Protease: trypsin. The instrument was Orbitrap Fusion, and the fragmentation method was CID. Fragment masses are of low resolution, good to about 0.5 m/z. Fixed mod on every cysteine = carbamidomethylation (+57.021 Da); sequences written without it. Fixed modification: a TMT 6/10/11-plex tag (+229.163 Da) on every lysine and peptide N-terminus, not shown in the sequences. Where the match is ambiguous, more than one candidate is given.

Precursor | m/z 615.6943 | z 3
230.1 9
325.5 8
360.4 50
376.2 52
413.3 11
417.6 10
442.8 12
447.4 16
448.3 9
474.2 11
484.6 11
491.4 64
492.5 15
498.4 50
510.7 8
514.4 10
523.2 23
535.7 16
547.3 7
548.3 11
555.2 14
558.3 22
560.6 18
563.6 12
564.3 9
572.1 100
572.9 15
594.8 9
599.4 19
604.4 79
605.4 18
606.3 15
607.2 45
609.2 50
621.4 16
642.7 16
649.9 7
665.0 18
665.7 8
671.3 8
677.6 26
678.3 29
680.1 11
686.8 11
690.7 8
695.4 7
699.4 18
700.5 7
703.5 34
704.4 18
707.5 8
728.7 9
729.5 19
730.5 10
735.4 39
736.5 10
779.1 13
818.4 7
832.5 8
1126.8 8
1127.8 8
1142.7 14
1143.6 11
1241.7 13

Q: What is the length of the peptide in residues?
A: Its length is 11 residues.

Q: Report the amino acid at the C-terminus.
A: Lysine, i.e. K.

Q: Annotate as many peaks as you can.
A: [(376.2, "y(1)+ +K"), (491.4, "y(2)+ +D"), (703.5, "y(4)+ +VL"), (1126.8, "y(7)+ +LYF"), (564.3, "y(7)++"), (360.4, "b(4)++"), (832.5, "b(5)+ +L"), (498.4, "b(6)++ +Y"), (1142.7, "b(7)+ +F"), (572.1, "b(7)++"), (735.4, "b(10)++ +VLD"), (604.4, "y(3)+ or b(3)+"), (621.4, "y(8)++ or b(8)++"), (1241.7, "y(8)+ or b(8)+"), (492.5, "y(2)+ isotope"), (704.4, "y(4)+ isotope"), (1143.6, "b(7)+ isotope")]

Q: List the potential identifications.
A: RAFDLYFVLDK (99%)

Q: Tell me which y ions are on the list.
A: y1, y2, y4 and y7.

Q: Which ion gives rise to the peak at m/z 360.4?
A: Assignment for m/z 360.4: b(4)++, i.e. the first 4 residues (RAFD), charge 2+.

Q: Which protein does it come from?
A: Anthrax toxin receptor 2 (ANTXR2, P58335), residues 41 to 51.

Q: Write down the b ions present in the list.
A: b4, b5, b6, b7 and b10.